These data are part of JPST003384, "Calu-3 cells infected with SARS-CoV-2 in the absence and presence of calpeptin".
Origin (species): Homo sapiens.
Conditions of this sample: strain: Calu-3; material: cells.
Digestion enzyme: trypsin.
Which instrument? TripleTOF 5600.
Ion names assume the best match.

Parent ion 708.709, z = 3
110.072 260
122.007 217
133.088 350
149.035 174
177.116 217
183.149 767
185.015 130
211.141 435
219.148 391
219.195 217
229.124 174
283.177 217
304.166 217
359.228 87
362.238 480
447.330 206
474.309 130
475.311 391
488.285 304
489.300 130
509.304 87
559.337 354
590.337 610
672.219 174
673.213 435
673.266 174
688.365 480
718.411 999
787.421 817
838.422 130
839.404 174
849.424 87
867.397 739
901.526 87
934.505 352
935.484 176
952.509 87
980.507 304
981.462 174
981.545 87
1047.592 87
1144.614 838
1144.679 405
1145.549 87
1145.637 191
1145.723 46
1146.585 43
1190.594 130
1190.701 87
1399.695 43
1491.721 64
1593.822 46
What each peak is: 304.166: y2, 488.285: y4, 688.365: y6, 787.421: y7, 934.505: y8, 1047.592: y9, 1144.614: y10, 362.238: b1, 475.311: b2, 590.337: b3, 718.411: b4, 867.397: b5, 447.330: a2, 839.404: a5
Candidates:
1. [iTRAQ8plex]-GIDQC[Methylthio]IPLFVEAALER | 0.99
Mods: an iTRAQ 8-plex tag on the N-terminus and methylthio (MMTS) blocking on C5 | Monoisotopic mass: 2123.1062 Da | Share of listed intensity explained: 48% | Bonds covered: 12 of 15 | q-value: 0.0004 | Precursor neutral mass: 2123.105 Da | Order not shown by the fragments: E11-A12, A13-L14, E15-R16